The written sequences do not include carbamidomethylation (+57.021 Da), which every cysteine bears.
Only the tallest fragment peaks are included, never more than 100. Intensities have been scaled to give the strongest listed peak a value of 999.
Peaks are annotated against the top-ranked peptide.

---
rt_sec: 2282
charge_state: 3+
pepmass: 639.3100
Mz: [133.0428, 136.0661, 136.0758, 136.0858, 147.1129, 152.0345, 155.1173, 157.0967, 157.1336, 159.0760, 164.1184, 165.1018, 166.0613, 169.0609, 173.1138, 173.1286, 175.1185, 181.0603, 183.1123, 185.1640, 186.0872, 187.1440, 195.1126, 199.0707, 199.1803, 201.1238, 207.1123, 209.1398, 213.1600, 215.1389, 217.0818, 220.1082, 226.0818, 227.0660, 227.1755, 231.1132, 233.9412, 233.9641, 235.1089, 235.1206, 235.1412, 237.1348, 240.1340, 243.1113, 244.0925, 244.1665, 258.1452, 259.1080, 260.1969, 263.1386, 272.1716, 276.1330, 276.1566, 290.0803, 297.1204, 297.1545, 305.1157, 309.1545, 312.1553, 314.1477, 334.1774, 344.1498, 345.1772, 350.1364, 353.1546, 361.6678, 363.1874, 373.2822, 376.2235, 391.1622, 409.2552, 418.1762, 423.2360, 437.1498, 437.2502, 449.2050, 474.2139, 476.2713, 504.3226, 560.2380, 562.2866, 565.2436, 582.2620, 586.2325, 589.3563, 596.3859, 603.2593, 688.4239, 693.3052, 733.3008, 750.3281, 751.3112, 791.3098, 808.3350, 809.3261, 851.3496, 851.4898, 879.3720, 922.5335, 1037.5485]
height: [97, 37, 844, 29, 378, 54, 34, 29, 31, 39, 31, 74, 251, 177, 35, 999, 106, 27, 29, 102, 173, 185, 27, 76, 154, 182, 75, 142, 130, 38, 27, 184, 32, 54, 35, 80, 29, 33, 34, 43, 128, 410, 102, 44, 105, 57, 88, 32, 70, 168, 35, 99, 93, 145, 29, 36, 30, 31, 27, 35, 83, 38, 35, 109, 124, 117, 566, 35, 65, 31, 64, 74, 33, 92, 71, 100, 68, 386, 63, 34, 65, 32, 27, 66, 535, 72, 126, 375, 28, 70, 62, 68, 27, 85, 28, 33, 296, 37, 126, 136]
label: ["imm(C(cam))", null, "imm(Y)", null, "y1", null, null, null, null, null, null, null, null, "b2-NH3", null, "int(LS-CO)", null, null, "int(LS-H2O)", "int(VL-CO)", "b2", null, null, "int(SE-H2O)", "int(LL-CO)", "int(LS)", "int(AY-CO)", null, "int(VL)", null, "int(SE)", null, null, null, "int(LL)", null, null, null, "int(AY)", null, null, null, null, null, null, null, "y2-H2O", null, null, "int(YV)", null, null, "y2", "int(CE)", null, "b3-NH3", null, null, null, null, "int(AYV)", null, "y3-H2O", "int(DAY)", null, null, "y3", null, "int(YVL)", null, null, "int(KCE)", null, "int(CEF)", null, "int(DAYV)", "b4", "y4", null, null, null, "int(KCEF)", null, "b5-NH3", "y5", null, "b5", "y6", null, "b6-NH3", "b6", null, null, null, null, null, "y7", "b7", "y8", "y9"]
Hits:
  GQKCEFQ[Deamidated]DAYVLLSEK [high, 95%]
Molecular formula: C84H130N20O29S; Monoisotopic mass: 1914.9033 Da; Precursor error: +2.5 ppm; Matched intensity: 66%; Protein match: 60 kDa heat shock protein, mitochondrial (HSPD1, P10809); Position in protein: 234-249; Species: Homo sapiens; Residues the ladder does not order: G1-Q2, K3-C4

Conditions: The sample was prepared from Homo sapiens. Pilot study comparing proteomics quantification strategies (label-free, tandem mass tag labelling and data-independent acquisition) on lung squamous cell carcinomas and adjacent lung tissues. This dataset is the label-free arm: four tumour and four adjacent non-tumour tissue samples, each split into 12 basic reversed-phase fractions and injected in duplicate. The sample: material: lung tissue; clinical group: lung squamous cell carcinoma tumor; method: label-free LC-MS/MS, Q Exactive, basic reversed-phase fractionation; fraction: bRPLC fraction 03. Digested with trypsin. Fragmentation method: HCD.